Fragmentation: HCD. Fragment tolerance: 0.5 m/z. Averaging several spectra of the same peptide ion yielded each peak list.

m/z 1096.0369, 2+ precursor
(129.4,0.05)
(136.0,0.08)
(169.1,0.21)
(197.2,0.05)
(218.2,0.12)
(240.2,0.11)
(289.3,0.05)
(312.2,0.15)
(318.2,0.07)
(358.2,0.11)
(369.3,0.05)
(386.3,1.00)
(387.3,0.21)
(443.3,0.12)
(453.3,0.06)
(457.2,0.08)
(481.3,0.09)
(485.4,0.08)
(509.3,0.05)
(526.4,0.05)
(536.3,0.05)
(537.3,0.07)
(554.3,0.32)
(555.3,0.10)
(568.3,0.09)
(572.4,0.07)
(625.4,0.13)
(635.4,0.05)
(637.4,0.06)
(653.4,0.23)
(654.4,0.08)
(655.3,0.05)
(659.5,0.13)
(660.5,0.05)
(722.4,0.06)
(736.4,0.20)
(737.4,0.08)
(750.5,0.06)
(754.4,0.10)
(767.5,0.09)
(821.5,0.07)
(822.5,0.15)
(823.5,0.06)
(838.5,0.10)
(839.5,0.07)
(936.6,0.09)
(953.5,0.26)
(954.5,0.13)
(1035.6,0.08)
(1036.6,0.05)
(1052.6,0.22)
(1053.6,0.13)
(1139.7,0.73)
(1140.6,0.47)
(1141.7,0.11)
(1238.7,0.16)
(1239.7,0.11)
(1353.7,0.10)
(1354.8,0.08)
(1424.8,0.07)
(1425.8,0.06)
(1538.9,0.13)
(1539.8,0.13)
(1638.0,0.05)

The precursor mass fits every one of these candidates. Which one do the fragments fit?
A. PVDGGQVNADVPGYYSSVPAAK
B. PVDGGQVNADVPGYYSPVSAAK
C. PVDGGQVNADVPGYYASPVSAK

A (PVDGGQVNADVPGYYSSVPAAK). Matched fragment ions of the b and y series: 22 for A, 20 for B and 18 for C.

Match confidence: 99%
What each peak is:
y4	386.3
y11	1139.7
y11 isotope	1140.6
b6	554.3
b10	953.5
b7	653.4
b11	1052.6
a2	169.1
y4 isotope	387.3
y12	1238.7
b3	312.2
y8	822.5
b11 isotope	1053.6
y15 isotope	1539.8
y7	659.5
a7	625.4
y15	1538.9
b10 isotope	954.5
y2	218.2
y12 isotope	1239.7
y13	1353.7
b9	838.5
b6 isotope	555.3
b8	767.5
b10-17	936.6
b11-17	1035.6
y13 isotope	1354.8
imm. Y	136.0
b7 isotope	654.4
y5	485.4
y14	1424.8
b6-17	537.3
y6	572.4
b9-17	821.5
b9 isotope	839.5
y14 isotope	1425.8
y8 isotope	823.5
b8-17	750.5
y3	289.3
b6-18	536.3
y16	1638.0
b2	197.2
b7-18	635.4
y7 isotope	660.5
b11-17 isotope	1036.6
a6	526.4